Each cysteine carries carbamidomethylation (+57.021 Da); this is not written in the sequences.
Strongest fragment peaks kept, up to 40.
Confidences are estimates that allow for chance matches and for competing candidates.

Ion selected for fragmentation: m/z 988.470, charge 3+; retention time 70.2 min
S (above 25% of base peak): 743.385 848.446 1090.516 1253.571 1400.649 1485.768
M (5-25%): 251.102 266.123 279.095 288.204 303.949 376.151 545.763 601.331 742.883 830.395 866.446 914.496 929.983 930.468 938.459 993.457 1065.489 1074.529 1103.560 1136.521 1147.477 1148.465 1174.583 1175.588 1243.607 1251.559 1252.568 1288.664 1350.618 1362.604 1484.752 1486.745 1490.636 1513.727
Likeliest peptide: KLYTEDWEADKALFYPYNDSPELR (strong, 90%)
Formula: C137H195N31O43 | Monoisotopic mass: 2962.4025 Da | Share of listed intensity explained: 45% | Backbone bonds with an ion: 11 of 23 | Precursor neutral mass: 2962.388 Da | Order taken from the database: K1-E8, K11-A12, N18-D19, S20-E22, L23-R24
Ions assigned: y2 = 288.204; y5 = 601.331; y7 = 830.395; y8 = 993.457; y9 = 1090.516; y9^2 = 545.763; y10 = 1253.571; y11 = 1400.649; y12 = 1513.727; b8 = 1065.489; b9 = 1136.521; b10 = 1251.559; b11-NH3 = 1362.604; b10+i = 1252.568

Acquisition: Material from Mus musculus was analysed. The study examines brain proteome changes in a creatine transporter (Slc6a8) knockout mouse model of creatine transporter deficiency and the effect of intranasal dodecyl creatine ester treatment. Label-free proteomics was done on cortex, hippocampus, cerebellum, brain stem and muscle from wild-type, vehicle-treated knockout and treated knockout mice (8 per group). This run set holds vehicle-treated knockout and wild-type mice. The protease used was trypsin. Instrument = Q Exactive HF; fragmentation = HCD.